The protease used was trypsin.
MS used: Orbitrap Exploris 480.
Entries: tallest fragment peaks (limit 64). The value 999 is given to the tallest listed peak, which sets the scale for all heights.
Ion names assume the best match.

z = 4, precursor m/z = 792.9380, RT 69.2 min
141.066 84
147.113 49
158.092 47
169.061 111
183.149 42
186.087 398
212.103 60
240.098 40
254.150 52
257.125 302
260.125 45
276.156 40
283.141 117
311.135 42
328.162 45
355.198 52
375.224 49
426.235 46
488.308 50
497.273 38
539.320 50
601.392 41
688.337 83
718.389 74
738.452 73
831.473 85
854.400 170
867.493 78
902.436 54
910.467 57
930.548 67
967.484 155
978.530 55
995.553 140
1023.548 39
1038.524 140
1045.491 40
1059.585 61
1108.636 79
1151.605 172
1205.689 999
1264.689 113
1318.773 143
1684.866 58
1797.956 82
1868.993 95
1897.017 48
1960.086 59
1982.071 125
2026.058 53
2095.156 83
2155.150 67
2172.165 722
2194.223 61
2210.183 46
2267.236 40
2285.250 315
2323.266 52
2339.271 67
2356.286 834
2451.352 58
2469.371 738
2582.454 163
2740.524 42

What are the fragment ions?
y1 (147.113) | y2 (276.156) | y3 (375.224) | y4 (488.308) | y5 (601.392) | y6 (738.452) | y7 (867.493) | y8 (995.553) | y9 (1108.636) | y10 (1205.689) | y11 (1318.773) | y16 (1960.086) | y18 (2172.165) | y19 (2285.250) | y20 (2356.286) | y21 (2469.371) | y22 (2582.454) | y24 (2740.524) | b2 (186.087) | b3 (257.125) | b4 (328.162) | y8-NH3 (978.530) | y18-NH3 (2155.150) | y19-H2O (2267.236) | y20-NH3 (2339.271) | y21-H2O (2451.352) | b2-NH3 (169.061) | b3-NH3 (240.098) | b4-NH3 (311.135) | a2 (158.092) | internal-TGT (260.125) | internal-PIQEHL (718.389)

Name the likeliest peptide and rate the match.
{"ANAATGTIIALPDREDIQLPIQEHLIVEK": "high"}

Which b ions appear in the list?
b2, b3 and b4.